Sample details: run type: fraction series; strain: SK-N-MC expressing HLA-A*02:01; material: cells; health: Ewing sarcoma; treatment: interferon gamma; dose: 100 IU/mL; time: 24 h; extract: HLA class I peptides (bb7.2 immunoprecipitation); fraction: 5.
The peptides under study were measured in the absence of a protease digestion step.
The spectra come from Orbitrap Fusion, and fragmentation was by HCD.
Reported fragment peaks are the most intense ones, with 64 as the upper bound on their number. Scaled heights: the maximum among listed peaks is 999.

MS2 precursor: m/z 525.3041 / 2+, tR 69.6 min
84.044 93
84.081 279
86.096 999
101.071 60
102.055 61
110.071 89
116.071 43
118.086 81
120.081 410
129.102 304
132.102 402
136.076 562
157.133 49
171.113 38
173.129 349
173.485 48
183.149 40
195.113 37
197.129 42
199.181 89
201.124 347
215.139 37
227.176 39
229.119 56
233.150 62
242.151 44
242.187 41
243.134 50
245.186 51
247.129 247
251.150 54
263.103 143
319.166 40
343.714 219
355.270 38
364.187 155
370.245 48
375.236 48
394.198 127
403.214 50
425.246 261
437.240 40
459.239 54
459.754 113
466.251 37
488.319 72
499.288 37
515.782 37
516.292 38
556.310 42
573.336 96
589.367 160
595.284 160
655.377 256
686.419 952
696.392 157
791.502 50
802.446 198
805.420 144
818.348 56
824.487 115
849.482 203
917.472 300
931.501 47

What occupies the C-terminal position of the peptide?
That is leucine or isoleucine (L/I).

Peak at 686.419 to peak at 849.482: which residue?
A difference of 163.063 is observed; it matches tyrosine (Y), residue mass 163.063.

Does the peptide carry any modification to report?
The answer is no.

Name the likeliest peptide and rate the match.
SLYPTLSRL
Posterior probability: 99%
Alternative assignments: none

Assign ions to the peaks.
86.096,imm L/I
686.419,y6
136.076,imm Y
132.102,y1
173.129,a2
201.124,b2
425.246,y7^2
343.714,y6^2
849.482,y7
589.367,y5
364.187,b3
459.754,b8^2
488.319,y4
375.236,y3
197.129,int(TL-18)
215.139,int(TL)
Likely interfering peptide: KIQEGVFDI, charge 2, m/z 524.79; its peaks: b2 242.187, y2 247.129, b3 370.245, y3 394.198, b4 499.288, b5 556.310, b6 655.377, b7 802.446, b8 917.472